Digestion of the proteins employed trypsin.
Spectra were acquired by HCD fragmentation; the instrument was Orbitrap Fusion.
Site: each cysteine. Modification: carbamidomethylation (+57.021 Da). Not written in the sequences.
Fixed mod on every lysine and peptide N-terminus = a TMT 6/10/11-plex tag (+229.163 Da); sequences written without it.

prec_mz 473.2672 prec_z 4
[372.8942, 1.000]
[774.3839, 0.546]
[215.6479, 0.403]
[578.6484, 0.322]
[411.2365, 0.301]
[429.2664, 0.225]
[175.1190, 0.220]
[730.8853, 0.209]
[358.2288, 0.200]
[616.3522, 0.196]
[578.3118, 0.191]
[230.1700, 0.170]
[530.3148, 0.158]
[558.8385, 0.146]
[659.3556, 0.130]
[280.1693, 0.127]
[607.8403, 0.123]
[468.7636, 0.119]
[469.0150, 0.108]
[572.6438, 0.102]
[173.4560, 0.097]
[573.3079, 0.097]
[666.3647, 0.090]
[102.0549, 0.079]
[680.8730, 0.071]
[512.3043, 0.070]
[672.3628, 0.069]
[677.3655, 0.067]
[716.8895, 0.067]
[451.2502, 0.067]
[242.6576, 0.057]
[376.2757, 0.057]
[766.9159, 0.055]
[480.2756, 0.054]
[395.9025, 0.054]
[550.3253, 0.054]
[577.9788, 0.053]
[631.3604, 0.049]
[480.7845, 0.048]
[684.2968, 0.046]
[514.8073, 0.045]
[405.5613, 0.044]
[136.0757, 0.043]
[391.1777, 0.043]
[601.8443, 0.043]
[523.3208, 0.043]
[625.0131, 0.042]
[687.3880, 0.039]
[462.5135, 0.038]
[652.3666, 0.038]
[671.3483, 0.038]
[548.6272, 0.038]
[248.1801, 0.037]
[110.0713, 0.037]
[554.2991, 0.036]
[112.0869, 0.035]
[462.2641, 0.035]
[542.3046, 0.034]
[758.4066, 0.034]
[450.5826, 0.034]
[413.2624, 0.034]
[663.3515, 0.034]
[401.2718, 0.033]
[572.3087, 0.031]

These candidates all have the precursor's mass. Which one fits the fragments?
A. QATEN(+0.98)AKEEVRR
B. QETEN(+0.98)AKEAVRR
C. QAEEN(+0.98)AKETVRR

A fits best. Matched b and y fragment ions: 19 for A, 6 for B and 7 for C.

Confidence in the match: very strong
Ion assignments: y1 = 175.1190; y3(2+) = 215.6479; y4(2+) = 280.1693; y6(2+) = 523.3208; y7(2+) = 558.8385; y7(3+) = 372.8942; y8(2+) = 616.3522; y8(3+) = 411.2365; y9(2+) = 680.8730; y11(2+) = 766.9159; b1 = 358.2288; b2 = 429.2664; b3 = 530.3148; b4 = 659.3556; b5 = 774.3839; b7(2+) = 601.8443; b8(2+) = 666.3647; b9(2+) = 730.8853; b11(3+) = 572.6438; y3-17 = 413.2624; y4-17 = 542.3046; y5-17 = 671.3483; y6-17(2+) = 514.8073; y7-17(2+) = 550.3253; y8-17(2+) = 607.8403; y9-17(2+) = 672.3628; y11-17(2+) = 758.4066; b3-18 = 512.3043; a2 = 401.2718; a4 = 631.3604; p-18(4+) = 468.7636; p-17(4+) = 469.0150; int(AKEE) = 687.3880; E immonium = 102.0549; R-17 immonium = 112.0869; intact tag = 230.1700